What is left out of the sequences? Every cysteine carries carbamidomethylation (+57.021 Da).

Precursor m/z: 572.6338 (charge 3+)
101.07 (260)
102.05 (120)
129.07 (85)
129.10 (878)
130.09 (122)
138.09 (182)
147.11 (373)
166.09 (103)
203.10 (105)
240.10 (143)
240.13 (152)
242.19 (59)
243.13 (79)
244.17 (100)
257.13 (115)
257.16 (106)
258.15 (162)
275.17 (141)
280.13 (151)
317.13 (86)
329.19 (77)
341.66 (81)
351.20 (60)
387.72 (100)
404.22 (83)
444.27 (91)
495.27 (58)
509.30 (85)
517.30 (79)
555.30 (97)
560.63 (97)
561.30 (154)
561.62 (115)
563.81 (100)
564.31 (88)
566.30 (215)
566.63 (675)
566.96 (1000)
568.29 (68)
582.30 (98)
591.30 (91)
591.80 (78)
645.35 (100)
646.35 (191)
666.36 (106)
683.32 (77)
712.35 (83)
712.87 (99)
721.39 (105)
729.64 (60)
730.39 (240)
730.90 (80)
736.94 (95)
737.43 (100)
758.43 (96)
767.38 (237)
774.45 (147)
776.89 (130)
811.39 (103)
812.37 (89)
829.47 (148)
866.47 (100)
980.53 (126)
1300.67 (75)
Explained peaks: y1 +K = 147.11, y2 +Q = 275.17, y2²⁺ = 138.09, y3 +E = 404.22, y4 +L = 517.30, y5 +E = 646.35, y6²⁺ +K = 387.72, y7²⁺ +L = 444.27, y9²⁺ +N[+0.9840]E = 566.30, y12²⁺ +KAE = 730.39, b2 +QQ = 257.13, y1-H2O = 129.10, y1-NH3 = 130.09, y2-H2O = 257.16, y2-NH3 = 258.15, y12-H2O²⁺ = 721.39, b2-NH3 = 240.10, b6-H2O²⁺ = 341.66, b12-H2O²⁺ = 712.35, a1 = 101.07, precursor-H2O³⁺ = 566.63, precursor-NH3³⁺ = 566.96, int. LK = 242.19, int. EL = 243.13, imm E = 102.05
Best hit: QQKAEN[+0.9840]ELKELEQK - 0.99
Modifications: deamidation on N6; Formula: C72H122N20O28; Explained intensity: 59%; Bond coverage: 9 of 13; Organism: Homo sapiens

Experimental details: The sample was prepared from Homo sapiens. The protease here was trypsin. Fragmented using HCD.